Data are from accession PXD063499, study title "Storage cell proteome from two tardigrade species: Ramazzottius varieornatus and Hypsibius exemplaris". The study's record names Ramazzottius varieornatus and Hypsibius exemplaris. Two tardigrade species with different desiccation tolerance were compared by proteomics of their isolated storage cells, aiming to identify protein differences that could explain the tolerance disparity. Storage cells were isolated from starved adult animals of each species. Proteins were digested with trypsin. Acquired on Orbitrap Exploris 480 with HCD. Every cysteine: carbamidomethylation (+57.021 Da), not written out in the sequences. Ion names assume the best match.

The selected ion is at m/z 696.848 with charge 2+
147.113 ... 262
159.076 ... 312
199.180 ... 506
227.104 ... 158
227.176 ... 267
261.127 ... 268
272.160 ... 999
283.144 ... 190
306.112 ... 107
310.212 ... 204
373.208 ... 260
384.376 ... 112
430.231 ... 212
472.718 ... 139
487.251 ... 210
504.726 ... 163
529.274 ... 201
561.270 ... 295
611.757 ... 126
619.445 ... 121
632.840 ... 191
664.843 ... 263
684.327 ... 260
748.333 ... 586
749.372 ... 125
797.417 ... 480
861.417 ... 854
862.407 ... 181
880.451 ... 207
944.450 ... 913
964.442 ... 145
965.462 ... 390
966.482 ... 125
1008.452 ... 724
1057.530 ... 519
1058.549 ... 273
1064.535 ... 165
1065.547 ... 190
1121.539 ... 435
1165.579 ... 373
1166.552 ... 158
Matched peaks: {"y(1)": 147.11, "b(2)": 159.08, "internal-IL-CO": 199.18, "internal-PE": 227.10, "internal-IL": 227.18, "internal-LM[Oxidation]": 261.13, "b(3)": 272.16, "y(3)": 373.21, "y(4)": 430.23, "y(5)": 487.25, "y(9)²⁺": 504.73, "y(10)-CH4SO²⁺": 529.27, "y(10)²⁺": 561.27, "y(7)": 748.33, "y(8)-CH4SO": 797.42, "y(8)": 861.42, "y(9)-CH4SO": 944.45, "y(9)": 1008.45, "y(10)-CH4SO": 1057.53, "y(10)": 1121.54}
Peptide: TGILM[Oxidation]LNM[Oxidation]GGPEK
Estimated confidence: 99%
Also possible: nothing close
PTMs: oxidation on M5 and oxidation on M8
Formula: C58H101N15O20S2
Calculated mass: 1391.6789 Da
Bonds covered: 9 of 12
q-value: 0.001
Protein's organism: Ramazzottius varieornatus
Precursor neutral mass: 1391.681 Da
Residues whose order the peaks leave open: T1-G2, N7-M8, P11-E12